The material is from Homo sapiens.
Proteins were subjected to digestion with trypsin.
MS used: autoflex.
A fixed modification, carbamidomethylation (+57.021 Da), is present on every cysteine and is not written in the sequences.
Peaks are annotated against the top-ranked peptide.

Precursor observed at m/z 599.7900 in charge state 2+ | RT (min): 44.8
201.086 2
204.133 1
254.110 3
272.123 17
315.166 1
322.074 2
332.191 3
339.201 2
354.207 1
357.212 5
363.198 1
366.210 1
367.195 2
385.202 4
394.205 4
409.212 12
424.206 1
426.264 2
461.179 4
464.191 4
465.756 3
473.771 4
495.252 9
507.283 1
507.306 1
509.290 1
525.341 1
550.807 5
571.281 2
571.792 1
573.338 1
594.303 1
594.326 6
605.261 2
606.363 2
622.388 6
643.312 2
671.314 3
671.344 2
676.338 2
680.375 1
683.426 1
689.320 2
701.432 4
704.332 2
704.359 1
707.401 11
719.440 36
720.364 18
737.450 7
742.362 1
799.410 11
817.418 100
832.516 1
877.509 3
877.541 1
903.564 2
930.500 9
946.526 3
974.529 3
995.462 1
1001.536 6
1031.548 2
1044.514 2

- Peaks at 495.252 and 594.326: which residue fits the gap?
  Gap of 99.074 observed, consistent with residue mass 99.068 for valine (V).

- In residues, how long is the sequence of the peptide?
  Its length is 11 residues.

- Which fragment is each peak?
  y(2) +GK 204.133, y(3) +Q 332.191, y(4) +Y 495.252, y(5) +V 594.326, y(6) +L 707.401, y(6)(2+) 354.207, y(8) +GL 877.509, y(9) +S[+79.9663] 1044.514, y(10)(2+) +P 571.281, b(3) +GPS[+79.9663] 322.074, b(6) +GLL 605.261, b(7) +V 704.332, b(9) +YQ 995.462, y(3)-NH3 315.166, y(9)-H3PO4 946.526, y(9)-H3PO4(2+) 473.771, b(5)-H3PO4 394.205, b(6)-H3PO4 507.283, b(7)-H3PO4 606.363, a(7) 676.338, precursor-H3PO4(2+) 550.807

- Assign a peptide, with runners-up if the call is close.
  GPS[+79.9663]GLLVYQGK, probability 99%

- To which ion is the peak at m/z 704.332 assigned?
  The m/z 704.332 peak is b(7), meaning the first 7 residues (GPSGLLV), charge 1+.

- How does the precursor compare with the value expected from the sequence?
  The theoretical m/z is 599.7970, which gives an error of -11.7 ppm.

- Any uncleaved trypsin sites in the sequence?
  No missed sites.